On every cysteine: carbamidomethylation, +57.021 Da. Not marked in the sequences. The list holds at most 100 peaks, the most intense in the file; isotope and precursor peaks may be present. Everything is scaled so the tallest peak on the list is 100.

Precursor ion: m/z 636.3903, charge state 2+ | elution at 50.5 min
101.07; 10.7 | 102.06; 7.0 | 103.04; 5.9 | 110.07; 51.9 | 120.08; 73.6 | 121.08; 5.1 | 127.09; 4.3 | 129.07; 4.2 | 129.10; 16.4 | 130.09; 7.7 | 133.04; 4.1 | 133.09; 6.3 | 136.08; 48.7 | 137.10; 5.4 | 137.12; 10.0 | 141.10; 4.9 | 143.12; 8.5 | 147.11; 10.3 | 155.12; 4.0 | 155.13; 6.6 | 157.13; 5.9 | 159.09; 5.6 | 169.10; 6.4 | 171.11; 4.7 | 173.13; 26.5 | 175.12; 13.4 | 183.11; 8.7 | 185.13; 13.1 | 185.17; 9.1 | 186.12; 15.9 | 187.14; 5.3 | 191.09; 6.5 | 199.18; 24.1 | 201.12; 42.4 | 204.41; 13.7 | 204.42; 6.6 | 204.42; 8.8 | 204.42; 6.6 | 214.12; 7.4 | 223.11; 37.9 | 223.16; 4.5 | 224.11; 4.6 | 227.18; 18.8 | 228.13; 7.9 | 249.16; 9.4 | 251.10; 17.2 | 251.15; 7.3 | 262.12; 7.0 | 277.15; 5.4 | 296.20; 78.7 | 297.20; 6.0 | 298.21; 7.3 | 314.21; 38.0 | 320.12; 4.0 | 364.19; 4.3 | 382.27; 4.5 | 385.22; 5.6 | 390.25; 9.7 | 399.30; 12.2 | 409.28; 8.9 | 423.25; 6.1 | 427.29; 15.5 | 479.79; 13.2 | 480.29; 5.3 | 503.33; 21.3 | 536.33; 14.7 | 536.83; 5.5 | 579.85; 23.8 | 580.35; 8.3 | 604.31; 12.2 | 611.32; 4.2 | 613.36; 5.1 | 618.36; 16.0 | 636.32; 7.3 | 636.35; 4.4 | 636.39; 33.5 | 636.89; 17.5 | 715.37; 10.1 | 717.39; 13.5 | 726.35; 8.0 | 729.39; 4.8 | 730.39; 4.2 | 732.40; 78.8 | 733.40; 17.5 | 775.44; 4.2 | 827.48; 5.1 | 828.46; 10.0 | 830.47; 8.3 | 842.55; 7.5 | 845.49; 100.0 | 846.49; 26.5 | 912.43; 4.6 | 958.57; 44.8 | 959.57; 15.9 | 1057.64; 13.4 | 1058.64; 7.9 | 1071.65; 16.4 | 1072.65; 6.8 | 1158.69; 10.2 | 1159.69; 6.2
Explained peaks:
- y1 +K, 147.11
- y3 +SR, 390.25
- y4 +I, 503.33
- y5 +D, 618.36
- y6 +N, 732.40
- y7 +L, 845.49
- y7++, 423.25
- y8 +L, 958.57
- y8++, 479.79
- y9 +L, 1071.65
- y9++, 536.33
- y10 +S, 1158.69
- y10++, 579.85
- b2 +LS, 201.12
- b3 +L, 314.21
- b4 +L, 427.29
- y1-H2O, 129.10
- y1-NH3, 130.09
- y6-NH3, 715.37
- y7-H2O, 827.48
- y7-NH3, 828.46
- b2-H2O, 183.11
- b3-H2O, 296.20
- b4-H2O, 409.28
- a2, 173.13
- a4, 399.30
- precursor++, 636.39
- int(LL-CO), 199.18
- int(LL), 227.18
- int(LN), 228.13
- b3-H2O isotope, 297.20
- y8++ isotope, 480.29
- y9++ isotope, 536.83
- y10++ isotope, 580.35
- precursor++ isotope, 636.89
- y6 isotope, 733.40
- y7 isotope, 846.49
- y8 isotope, 959.57
- y9 isotope, 1072.65
- y10 isotope, 1159.69
Candidate peptides: {"LSLLLNDISRK": 0.99}
Calculated monoisotopic mass: 1270.7609 Da
Error: +4.1 ppm
Matched intensity: 58%
Backbone bonds with an ion: 9 of 10
From protein: Pachytene checkpoint protein 2 homolog (TRIP13, Q15645)
Location: 369-379
Residues whose order the peaks leave open: S9-R10

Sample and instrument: The biological source of the sample is Homo sapiens. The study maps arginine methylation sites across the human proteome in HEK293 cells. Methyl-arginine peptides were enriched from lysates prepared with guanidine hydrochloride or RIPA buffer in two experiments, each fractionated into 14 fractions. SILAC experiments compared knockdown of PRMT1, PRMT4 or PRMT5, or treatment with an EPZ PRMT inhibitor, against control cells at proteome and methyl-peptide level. Conditions of this sample: strain: HEK293; material: cells; method: SILAC labelling; fraction: 12. Proteolytic enzyme: trypsin. The fragmentation method was HCD.